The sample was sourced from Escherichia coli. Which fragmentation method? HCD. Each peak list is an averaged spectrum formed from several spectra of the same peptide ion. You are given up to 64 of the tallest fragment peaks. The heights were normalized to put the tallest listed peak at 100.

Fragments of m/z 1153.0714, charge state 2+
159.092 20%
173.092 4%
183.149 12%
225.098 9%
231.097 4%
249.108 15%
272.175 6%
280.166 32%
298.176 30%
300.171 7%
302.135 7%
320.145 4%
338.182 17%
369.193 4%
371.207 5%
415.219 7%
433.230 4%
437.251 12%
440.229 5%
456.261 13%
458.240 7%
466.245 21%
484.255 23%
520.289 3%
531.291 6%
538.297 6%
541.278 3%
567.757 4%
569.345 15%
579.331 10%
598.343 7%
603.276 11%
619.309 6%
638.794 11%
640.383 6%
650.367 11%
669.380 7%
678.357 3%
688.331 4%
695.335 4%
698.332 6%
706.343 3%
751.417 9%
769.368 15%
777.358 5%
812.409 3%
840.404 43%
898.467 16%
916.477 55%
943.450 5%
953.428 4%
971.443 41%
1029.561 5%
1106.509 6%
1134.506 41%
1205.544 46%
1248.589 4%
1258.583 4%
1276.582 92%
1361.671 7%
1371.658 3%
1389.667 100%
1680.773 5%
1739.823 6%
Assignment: SHLVTC[+57.0215]AAMYAAIPLSWLATE
Assignment confidence: 99%
Alternatives: none in contention
PTMs: carbamidomethylation on C6 | Chemical formula: C104H161N25O30S2 | Monoisotopic mass: 2304.1283 Da | Protein: Uncharacterized protein YgeY (ygeY, P65807) | Residues: 383-403 | Order not fixed by the main ion series: S1-H2, P14-L15, T20-E21
Peak labels: 249.108 = y2 +TE | 320.145 = y3 +A | 433.230 = y4 +L | 619.309 = y5 +W | 706.343 = y6 +S | 916.477 = y8 +PL | 1029.561 = y9 +I | 225.098 = b2 +SH | 338.182 = b3 +L | 437.251 = b4 +V | 538.297 = b5 +T | 698.332 = b6 +C[+57.0215] | 769.368 = b7 +A | 840.404 = b8 +A | 971.443 = b9 +M | 1134.506 = b10 +Y | 567.757 = b10^2+ | 1205.544 = b11 +A | 603.276 = b11^2+ | 1276.582 = b12 +A | 638.794 = b12^2+ | 1389.667 = b13 +I | 695.335 = b13^2+ | 231.097 = y2-18 | 302.135 = y3-18 | 415.219 = y4-18 | 688.331 = y6-18 | 898.467 = y8-18 | 520.289 = b5-18 | 953.428 = b9-18 | 1371.658 = b13-18 | 812.409 = a8 | 943.450 = a9 | 1106.509 = a10 | 1248.589 = a12 | 1361.671 = a13 | 173.092 = internal-AT | 272.175 = internal-WL-28 | 280.166 = internal-PLS-18 | 298.176 = internal-PLS | 300.171 = internal-WL | 371.207 = internal-WLA | 458.240 = internal-SWLA | 484.255 = internal-PLSW | 159.092 = imm W